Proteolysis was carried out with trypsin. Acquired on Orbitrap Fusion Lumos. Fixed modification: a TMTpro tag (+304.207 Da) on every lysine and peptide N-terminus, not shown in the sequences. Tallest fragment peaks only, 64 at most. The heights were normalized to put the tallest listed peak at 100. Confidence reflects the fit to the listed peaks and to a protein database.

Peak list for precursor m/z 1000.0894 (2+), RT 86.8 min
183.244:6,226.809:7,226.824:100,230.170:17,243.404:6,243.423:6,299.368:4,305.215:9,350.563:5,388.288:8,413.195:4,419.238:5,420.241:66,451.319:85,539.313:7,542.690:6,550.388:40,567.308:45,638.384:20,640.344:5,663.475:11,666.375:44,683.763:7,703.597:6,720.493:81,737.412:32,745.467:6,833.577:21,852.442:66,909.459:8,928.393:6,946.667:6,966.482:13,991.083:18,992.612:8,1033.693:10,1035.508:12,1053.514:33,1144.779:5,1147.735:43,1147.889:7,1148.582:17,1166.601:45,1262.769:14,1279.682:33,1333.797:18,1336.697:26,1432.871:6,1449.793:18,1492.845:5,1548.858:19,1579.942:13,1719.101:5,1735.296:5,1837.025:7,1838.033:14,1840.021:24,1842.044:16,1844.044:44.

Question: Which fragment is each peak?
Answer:
y1 +K: 451.319
y2 +V: 550.388
y3 +L: 663.475
y4 +G: 720.493
y5 +I: 833.577
y6 +L: 946.667
y7 +S: 1033.693
y9 +GG: 1147.735
y10 +D: 1262.769
y11 +A: 1333.797
y12 +V: 1432.871
y13 +F: 1579.942
b1 +D: 420.241
b2 +F: 567.308
b3 +V: 666.375
b4 +A: 737.412
b5 +D: 852.442
b6 +G: 909.459
b7 +G: 966.482
b8 +S: 1053.514
b9 +L: 1166.601
b10 +I: 1279.682
b11 +G: 1336.697
b12 +L: 1449.793
b13 +V: 1548.858
b8-H2O: 1035.508
b9-H2O: 1148.582
a2: 539.313
a3: 638.384
prec-H2O++: 991.083
cleaved tag: 305.215

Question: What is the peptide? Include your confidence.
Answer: DFVADGGSLIGLVK [secure]

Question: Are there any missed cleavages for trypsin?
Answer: Missed cleavages: none.

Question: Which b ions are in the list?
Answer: b1, b2, b3, b4, b5, b6, b7, b8, b9, b10, b11, b12 and b13.

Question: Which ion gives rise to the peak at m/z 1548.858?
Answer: You are looking at b13 at m/z 1548.858, which corresponds to the first 13 residues (DFVADGGSLIGLV), charge 1+.

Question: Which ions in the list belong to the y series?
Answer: y1, y2, y3, y4, y5, y6, y7, y9, y10, y11, y12 and y13.